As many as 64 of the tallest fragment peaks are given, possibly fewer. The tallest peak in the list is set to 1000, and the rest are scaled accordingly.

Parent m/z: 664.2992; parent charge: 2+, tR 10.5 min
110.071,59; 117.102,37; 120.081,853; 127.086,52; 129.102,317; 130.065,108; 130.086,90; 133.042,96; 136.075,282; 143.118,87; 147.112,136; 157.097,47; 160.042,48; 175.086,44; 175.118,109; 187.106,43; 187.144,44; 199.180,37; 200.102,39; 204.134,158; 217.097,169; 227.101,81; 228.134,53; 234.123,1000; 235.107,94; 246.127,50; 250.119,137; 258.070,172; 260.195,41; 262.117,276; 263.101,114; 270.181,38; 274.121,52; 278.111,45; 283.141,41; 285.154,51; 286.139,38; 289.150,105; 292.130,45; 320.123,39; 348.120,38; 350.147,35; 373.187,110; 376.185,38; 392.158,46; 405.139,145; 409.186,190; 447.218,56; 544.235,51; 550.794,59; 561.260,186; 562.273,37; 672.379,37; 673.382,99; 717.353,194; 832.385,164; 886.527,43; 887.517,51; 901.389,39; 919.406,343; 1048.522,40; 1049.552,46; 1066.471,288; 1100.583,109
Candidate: NFFSDGVNNE[Carbamidomethyl]K
Reliability: more likely than not
Marked peaks: [(147.112, "y1"), (447.218, "y3"), (561.260, "y4"), (717.353, "y6"), (832.385, "y7"), (919.406, "y8"), (1066.471, "y9"), (262.117, "b2"), (409.186, "b3"), (129.102, "y1-H2O"), (130.086, "y1-NH3"), (544.235, "y4-NH3"), (901.389, "y8-H2O"), (392.158, "b3-NH3"), (234.123, "a2"), (157.097, "int(GV)"), (217.097, "int(FS-H2O)"), (235.107, "int(FS)"), (120.081, "immonium F")]

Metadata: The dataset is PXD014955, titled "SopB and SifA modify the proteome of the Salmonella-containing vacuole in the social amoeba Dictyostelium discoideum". Species in the dataset: Dictyostelium discoideum and Salmonella enterica subsp. enterica serovar Typhimurium str. 14028S. Recorded for this sample: fraction: gel slice 6. Protease for the digest: trypsin. Recorded with HCD fragmentation (instrument: Q Exactive).